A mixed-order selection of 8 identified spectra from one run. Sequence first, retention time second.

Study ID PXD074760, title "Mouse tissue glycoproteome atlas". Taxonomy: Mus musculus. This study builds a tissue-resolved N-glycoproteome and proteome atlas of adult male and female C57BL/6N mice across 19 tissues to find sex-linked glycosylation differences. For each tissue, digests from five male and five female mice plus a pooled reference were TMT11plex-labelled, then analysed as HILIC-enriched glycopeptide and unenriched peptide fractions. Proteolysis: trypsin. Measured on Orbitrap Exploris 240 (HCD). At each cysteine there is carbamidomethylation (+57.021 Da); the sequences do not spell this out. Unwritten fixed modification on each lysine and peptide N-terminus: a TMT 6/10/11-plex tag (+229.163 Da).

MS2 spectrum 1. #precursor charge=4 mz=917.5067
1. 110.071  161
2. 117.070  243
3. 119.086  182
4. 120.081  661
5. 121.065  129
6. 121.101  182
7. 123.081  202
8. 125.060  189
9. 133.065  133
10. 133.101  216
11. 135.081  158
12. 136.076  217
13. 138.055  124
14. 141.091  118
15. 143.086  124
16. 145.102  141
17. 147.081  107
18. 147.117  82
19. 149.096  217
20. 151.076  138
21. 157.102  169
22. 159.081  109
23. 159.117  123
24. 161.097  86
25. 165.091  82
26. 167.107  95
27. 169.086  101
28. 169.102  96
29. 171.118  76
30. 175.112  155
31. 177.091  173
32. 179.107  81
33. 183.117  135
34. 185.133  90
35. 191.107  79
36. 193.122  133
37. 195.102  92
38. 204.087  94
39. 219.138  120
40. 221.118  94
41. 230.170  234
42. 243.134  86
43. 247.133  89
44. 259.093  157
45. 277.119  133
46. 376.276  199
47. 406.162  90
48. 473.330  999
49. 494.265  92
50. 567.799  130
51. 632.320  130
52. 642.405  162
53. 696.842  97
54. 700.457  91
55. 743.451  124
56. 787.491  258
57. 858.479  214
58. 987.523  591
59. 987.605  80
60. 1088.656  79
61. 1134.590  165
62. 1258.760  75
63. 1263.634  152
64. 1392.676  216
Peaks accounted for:
| m/z | ion |
|---|---|
| 376.276 | y1 |
| 473.330 | y2 |
| 700.457 | y4 |
| 787.491 | y5 |
| 987.605 | y7 |
| 1088.656 | y8 |
| 1258.760 | y10 |
| 642.405 | b4 |
| 743.451 | b5 |
| 858.479 | b6 |
| 987.523 | b7 |
| 1134.590 | b8 |
| 1263.634 | b9 |
| 1392.676 | b10 |
| 406.162 | EFE internal |
| 120.081 | immonium F |
| 230.170 | whole tag |
Peptide call: IEGLTDEFEELEFLSTINVGLTSISNLPK (prob. 0.99)
RT: 97.1 min

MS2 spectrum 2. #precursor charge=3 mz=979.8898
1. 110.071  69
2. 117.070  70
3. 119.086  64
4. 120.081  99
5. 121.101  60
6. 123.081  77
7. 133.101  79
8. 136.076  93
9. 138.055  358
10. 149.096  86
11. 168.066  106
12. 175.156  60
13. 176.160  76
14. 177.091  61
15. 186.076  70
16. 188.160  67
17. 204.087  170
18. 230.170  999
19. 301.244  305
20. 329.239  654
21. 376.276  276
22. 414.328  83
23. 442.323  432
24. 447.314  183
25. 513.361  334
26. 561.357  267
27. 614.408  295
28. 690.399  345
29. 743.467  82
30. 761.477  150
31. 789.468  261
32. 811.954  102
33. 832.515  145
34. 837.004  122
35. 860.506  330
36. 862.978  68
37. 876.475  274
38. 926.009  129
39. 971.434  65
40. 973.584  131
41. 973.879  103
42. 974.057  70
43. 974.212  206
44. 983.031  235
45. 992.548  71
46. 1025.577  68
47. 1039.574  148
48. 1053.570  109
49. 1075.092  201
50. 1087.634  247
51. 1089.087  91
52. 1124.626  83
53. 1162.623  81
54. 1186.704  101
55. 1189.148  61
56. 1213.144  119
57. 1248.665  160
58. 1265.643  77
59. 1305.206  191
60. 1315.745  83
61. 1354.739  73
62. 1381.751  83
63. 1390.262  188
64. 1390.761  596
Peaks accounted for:
| m/z | ion |
|---|---|
| 376.276 | y1 |
| 447.314 | y2 |
| 561.357 | y3 |
| 690.399 | y4 |
| 789.468 | y5 |
| 860.506 | y6 |
| 973.584 | y7 |
| 1087.634 | y8 |
| 1186.704 | y9 |
| 1315.745 | y10 |
| 837.004 | y11++ |
| 1053.570 | y15++ |
| 1089.087 | y16++ |
| 1162.623 | y17++ |
| 1213.144 | y18++ |
| 1248.665 | y19++ |
| 1305.206 | y20++ |
| 329.239 | b1 |
| 442.323 | b2 |
| 513.361 | b3 |
| 614.408 | b4 |
| 761.477 | b5 |
| 832.515 | b6 |
| 992.548 | b7 |
| 1265.643 | b10 |
| 811.954 | b11++ |
| 876.475 | b12++ |
| 926.009 | b13++ |
| 983.031 | b14++ |
| 1039.574 | b15++ |
| 1075.092 | b16++ |
| 1124.626 | b17++ |
| 1189.148 | b18++ |
| 743.467 | b5-H2O |
| 301.244 | a1 |
| 414.328 | a2 |
| 973.879 | prec-H2O+++ |
| 974.212 | prec-NH3+++ |
| 120.081 | immonium F |
| 230.170 | whole tag |
Peptide call: VIATFACSGEKEVNLAVENAK (prob. 0.99)
RT: 67.1 min

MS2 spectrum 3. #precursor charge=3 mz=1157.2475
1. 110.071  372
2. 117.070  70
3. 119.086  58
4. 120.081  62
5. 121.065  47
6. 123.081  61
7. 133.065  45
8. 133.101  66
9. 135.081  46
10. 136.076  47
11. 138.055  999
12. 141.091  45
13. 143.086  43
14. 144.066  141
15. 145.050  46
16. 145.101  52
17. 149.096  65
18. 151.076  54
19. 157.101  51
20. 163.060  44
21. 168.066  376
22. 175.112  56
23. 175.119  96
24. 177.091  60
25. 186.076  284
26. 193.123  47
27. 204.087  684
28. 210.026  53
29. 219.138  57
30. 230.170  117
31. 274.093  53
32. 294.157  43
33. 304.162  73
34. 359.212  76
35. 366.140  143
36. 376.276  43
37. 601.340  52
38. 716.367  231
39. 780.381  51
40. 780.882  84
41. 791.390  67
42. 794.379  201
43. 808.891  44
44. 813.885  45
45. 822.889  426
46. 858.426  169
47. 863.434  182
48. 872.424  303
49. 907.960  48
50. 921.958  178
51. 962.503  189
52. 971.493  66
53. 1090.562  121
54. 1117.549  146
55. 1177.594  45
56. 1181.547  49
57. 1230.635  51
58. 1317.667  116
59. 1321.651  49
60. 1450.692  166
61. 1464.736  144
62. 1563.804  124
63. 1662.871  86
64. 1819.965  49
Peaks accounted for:
| m/z | ion |
|---|---|
| 175.119 | y1 |
| 304.162 | y2 |
| 791.390 | y7 |
| 1181.547 | y11 |
| 359.212 | b1 |
| 601.340 | b3 |
| 716.367 | b4 |
| 863.434 | b5 |
| 962.503 | b6 |
| 1090.562 | b7 |
| 1177.594 | b8 |
| 1321.651 | b10 |
| 1450.692 | b11 |
| 794.379 | b12++ |
| 822.889 | b13++ |
| 872.424 | b14++ |
| 921.958 | b15++ |
| 971.493 | b16++ |
| 1117.549 | y11-CH4SO |
| 1230.635 | y12-CH4SO |
| 1317.667 | y13-CH4SO |
| 1464.736 | y14-CH4SO |
| 1563.804 | y15-CH4SO |
| 1662.871 | y16-CH4SO |
| 813.885 | b13-H2O++ |
| 294.157 | HGV internal |
| 110.071 | immonium H |
| 120.081 | immonium F |
| 230.170 | whole tag |
Peptide call: EIEDFVQSSGEHGVVVFSLGSM[+15.9949]VGSITEER (prob. 0.99)
RT: 70.8 min

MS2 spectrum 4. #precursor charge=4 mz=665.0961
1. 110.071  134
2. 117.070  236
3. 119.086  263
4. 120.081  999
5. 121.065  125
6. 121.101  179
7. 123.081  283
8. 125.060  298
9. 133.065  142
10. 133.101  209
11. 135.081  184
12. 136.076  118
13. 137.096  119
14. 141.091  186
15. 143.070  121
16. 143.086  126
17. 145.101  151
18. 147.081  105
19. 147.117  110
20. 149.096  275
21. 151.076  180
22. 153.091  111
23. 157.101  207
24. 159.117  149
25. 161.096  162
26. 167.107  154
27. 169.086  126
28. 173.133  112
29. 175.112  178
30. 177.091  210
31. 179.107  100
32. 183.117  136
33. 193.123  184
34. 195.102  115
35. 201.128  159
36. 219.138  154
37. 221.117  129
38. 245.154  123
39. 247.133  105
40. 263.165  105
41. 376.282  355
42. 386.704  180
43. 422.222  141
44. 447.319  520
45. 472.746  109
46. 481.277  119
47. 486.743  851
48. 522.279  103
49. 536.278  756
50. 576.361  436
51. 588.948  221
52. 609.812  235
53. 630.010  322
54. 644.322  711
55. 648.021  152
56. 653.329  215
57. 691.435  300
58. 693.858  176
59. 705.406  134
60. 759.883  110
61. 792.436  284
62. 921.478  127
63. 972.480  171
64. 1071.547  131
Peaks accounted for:
| m/z | ion |
|---|---|
| 376.282 | y1 |
| 447.319 | y2 |
| 576.361 | y3 |
| 705.406 | y4 |
| 792.436 | y5 |
| 921.478 | y6 |
| 481.277 | b2 |
| 386.704 | b4++ |
| 422.222 | b5++ |
| 972.480 | b6 |
| 486.743 | b6++ |
| 1071.547 | b7 |
| 536.278 | b7++ |
| 609.812 | b8++ |
| 653.329 | b9++ |
| 759.883 | b11++ |
| 644.322 | b9-H2O++ |
| 693.858 | b10-H2O++ |
| 110.071 | immonium H |
| 120.081 | immonium F |
| 136.076 | immonium Y |
Peptide call: NHYQAEVFSVNFAESEEAK (prob. 0.99)
RT: 53.7 min

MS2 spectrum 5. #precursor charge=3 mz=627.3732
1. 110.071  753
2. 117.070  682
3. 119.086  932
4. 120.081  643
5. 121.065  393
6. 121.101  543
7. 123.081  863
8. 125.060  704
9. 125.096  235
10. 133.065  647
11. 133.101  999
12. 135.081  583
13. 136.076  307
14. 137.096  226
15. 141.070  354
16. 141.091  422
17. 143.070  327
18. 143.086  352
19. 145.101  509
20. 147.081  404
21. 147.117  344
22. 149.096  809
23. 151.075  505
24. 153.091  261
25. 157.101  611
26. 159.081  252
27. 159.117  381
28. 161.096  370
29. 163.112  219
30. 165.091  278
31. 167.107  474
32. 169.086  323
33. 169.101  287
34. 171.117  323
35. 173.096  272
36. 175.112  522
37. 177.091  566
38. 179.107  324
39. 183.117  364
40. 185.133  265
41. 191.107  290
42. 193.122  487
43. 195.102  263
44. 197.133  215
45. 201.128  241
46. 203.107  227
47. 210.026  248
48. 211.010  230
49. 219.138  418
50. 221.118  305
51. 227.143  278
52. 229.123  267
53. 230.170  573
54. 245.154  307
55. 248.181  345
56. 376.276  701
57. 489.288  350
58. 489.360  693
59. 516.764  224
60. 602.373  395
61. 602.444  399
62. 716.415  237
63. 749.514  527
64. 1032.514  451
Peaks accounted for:
| m/z | ion |
|---|---|
| 376.276 | y1 |
| 489.360 | y2 |
| 602.444 | y3 |
| 749.514 | y4 |
| 489.288 | b3 |
| 602.373 | b4 |
| 716.415 | b5 |
| 1032.514 | b8 |
| 120.081 | immonium F |
| 230.170 | whole tag |
Peptide call: ATSLNSNDVFILK (prob. 0.99)
RT: 61.3 min

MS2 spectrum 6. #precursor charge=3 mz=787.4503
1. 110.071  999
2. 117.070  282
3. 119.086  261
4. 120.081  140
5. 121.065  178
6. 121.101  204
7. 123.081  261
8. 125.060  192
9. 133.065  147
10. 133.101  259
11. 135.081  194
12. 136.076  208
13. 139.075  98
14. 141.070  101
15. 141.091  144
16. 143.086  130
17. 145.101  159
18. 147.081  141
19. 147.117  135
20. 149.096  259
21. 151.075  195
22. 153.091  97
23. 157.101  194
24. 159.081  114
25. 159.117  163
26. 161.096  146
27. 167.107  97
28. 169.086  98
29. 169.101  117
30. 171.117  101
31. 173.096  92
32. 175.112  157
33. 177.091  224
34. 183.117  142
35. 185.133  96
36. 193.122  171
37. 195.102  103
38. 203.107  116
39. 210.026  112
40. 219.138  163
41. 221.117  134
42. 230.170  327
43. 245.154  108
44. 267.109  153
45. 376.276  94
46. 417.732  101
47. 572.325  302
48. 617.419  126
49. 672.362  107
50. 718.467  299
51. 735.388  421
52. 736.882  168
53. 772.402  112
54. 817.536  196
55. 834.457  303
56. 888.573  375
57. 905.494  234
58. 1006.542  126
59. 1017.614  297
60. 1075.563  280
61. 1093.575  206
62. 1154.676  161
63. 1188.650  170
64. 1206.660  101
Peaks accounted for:
| m/z | ion |
|---|---|
| 617.419 | y3 |
| 718.467 | y4 |
| 817.536 | y5 |
| 888.573 | y6 |
| 1017.614 | y7 |
| 1154.676 | y8 |
| 572.325 | b3 |
| 735.388 | b4 |
| 834.457 | b5 |
| 905.494 | b6 |
| 1006.542 | b7 |
| 1093.575 | b8 |
| 1206.660 | b9 |
| 672.362 | b10++ |
| 736.882 | b11++ |
| 772.402 | b12++ |
| 1075.563 | b8-H2O |
| 1188.650 | b9-H2O |
| 267.109 | HE internal |
| 110.071 | immonium H |
| 136.076 | immonium Y |
| 230.170 | whole tag |
Peptide call: NLDYVATSIHEAVTKIQ (prob. 0.99)
RT: 70.4 min

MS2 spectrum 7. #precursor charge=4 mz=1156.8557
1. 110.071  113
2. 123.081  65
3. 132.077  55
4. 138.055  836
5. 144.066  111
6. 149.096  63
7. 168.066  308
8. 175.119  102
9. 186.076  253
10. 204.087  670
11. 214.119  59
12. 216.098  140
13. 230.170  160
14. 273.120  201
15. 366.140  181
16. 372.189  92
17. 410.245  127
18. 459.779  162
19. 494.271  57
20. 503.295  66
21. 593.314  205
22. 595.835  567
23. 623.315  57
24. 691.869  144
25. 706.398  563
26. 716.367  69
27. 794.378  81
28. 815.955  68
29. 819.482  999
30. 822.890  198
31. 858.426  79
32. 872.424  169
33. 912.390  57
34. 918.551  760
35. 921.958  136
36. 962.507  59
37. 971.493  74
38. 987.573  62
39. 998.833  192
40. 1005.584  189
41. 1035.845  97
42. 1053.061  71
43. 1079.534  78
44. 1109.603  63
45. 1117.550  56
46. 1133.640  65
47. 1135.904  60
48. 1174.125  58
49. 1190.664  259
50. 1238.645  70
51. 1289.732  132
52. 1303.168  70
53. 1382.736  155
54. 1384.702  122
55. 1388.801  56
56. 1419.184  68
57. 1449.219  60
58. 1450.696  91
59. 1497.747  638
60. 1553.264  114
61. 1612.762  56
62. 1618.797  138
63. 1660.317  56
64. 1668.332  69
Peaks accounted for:
| m/z | ion |
|---|---|
| 175.119 | y1 |
| 494.271 | y4 |
| 623.315 | y5 |
| 912.390 | y7 |
| 1382.736 | y9 |
| 691.869 | y9++ |
| 1497.747 | y10 |
| 1053.061 | y13++ |
| 1109.603 | y14++ |
| 1174.125 | y15++ |
| 1238.645 | y16++ |
| 1303.168 | y17++ |
| 1384.702 | y18++ |
| 1449.219 | y19++ |
| 998.833 | y20+++ |
| 1618.797 | y22++ |
| 1079.534 | y22+++ |
| 1668.332 | y23++ |
| 593.314 | b3 |
| 706.398 | b4 |
| 819.482 | b5 |
| 918.551 | b6 |
| 1005.584 | b7 |
| 1133.640 | b8 |
| 1190.664 | b9 |
| 1289.732 | b10 |
| 1388.801 | b11 |
| 1553.264 | y21-NH3++ |
| 987.573 | b7-H2O |
| 214.119 | VN internal |
| 216.098 | SQ internal |
| 273.120 | SQG internal |
| 372.189 | VSQG internal |
| 230.170 | whole tag |
Peptide call: YAELLVSQGVVNQPEYEEEISKYDKICEEAFTR (prob. 0.99)
RT: 71.0 min

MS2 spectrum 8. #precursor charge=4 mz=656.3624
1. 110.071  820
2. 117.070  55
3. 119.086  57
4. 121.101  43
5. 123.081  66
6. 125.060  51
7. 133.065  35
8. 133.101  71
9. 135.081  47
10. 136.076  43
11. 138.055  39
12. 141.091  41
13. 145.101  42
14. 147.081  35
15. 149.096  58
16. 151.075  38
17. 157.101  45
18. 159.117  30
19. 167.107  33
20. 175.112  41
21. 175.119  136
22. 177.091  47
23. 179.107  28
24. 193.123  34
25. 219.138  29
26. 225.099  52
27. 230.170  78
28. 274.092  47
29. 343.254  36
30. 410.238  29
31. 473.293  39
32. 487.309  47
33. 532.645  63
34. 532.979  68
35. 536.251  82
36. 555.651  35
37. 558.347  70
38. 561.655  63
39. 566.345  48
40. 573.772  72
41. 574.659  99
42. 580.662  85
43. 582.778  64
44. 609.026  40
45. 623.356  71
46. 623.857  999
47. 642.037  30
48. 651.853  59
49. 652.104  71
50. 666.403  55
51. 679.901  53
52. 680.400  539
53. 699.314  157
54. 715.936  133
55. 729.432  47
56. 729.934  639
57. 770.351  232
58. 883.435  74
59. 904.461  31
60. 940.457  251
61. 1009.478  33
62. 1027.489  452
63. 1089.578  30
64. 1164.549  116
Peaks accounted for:
| m/z | ion |
|---|---|
| 175.119 | y1 |
| 536.251 | y4 |
| 699.314 | y5 |
| 770.351 | y6 |
| 883.435 | y7 |
| 940.457 | y8 |
| 1027.489 | y9 |
| 1164.549 | y10 |
| 582.778 | y10++ |
| 343.254 | b1 |
| 487.309 | b3 |
| 558.347 | b4 |
| 566.345 | b7++ |
| 623.857 | b8++ |
| 680.400 | b9++ |
| 729.934 | b10++ |
| 532.645 | b11+++ |
| 561.655 | b12+++ |
| 580.662 | b13+++ |
| 642.037 | b15+++ |
| 1009.478 | y9-H2O |
| 573.772 | y10-H2O++ |
| 651.853 | prec-H2O++++ |
| 652.104 | prec-NH3++++ |
| 225.099 | HS internal |
| 473.293 | KD internal |
| 110.071 | immonium H |
| 136.076 | immonium Y |
| 230.170 | whole tag |
| 532.979 | b11+++ M+1 |
Peptide call: ISGASEKDIVHSGLAYTMER (prob. 0.99)
RT: 51.6 min